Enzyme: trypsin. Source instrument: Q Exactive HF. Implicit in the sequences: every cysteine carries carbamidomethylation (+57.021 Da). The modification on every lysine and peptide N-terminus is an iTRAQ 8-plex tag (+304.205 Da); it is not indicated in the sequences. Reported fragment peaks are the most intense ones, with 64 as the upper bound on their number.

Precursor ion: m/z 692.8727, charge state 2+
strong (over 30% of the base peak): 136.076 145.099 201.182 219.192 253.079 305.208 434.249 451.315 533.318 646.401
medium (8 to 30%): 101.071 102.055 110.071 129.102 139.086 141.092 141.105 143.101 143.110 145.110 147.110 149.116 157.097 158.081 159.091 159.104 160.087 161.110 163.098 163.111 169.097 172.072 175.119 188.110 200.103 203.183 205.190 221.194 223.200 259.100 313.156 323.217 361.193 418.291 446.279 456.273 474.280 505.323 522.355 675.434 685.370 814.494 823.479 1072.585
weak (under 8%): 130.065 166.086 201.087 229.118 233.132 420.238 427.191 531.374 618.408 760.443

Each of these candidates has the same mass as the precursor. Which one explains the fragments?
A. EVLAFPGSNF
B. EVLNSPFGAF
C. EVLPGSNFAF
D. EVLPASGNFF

The answer is EVLPASGNFF, option D. Matched b and y fragment ions: 4 for A, 5 for B, 4 for C and 8 for D.

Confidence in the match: near certain
Ions assigned: 166.09 = y1+, 313.16 = y2+, 427.19 = y3+, 434.25 = b1+, 533.32 = b2+, 646.40 = b3+, 814.49 = b5+, 1072.59 = b8+, 505.32 = a2+, 618.41 = a3+, 102.06 = immonium E, 305.21 = intact tag